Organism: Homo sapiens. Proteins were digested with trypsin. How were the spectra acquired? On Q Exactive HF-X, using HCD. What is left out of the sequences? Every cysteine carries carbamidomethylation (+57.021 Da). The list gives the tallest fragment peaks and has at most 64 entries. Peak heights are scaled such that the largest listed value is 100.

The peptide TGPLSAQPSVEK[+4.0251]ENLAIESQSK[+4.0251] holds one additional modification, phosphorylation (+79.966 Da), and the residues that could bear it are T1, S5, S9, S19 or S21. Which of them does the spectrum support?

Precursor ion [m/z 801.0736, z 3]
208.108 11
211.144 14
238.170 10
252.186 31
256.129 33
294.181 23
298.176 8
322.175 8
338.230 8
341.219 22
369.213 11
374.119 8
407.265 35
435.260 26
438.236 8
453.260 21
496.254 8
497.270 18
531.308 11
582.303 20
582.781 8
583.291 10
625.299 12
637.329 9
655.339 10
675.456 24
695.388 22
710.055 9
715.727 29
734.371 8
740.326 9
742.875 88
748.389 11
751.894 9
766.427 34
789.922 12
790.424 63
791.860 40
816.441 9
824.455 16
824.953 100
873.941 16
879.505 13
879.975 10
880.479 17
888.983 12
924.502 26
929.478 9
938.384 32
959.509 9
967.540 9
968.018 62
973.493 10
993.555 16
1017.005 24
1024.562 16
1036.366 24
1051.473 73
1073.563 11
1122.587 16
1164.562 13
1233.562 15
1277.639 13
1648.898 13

Ion(s) b7 at 655.339, y15²⁺ at 873.941 and y17²⁺ at 973.493: match for S9, no match for S5. Putting the modification on S9 matches b3 at 256.129, y15²⁺ at 873.941 and y18²⁺ at 1017.005; putting it on T1 does not. A modification at S9 accounts for y4 at 453.260, y6 at 695.388 and y7 at 766.427, whereas one at S19 does not. The modified site is S9, giving TGPLSAQPS[+79.9663]VEK[+4.0251]ENLAIESQSK[+4.0251].

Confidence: 99%
Peak assignments: y2 +SK[+4.0251] at 238.17, y4 +SQ at 453.26, y5 +E at 582.30, y6 +I at 695.39, y7 +A at 766.43, y8 +L at 879.51, y9 +N at 993.56, y10 +E at 1122.59, y15²⁺ at 873.94, y17²⁺ +AQ at 973.49, y18²⁺ +S at 1017.01, y20³⁺ +PL at 748.39, b3 +TGP at 256.13, b4 +L at 369.21, b7 +SAQ at 655.34, y15-H3PO4 at 1648.90, y15-H3PO4²⁺ at 824.95, y16-H3PO4²⁺ at 888.98, y17-H3PO4²⁺ at 924.50, y18-H3PO4²⁺ at 968.02, y19-H3PO4²⁺ at 1024.56, b5-H2O at 438.24, b7-H2O at 637.33, a4 at 341.22, internal-PL at 211.14, internal-PLS at 298.18, internal-PLSAQ at 497.27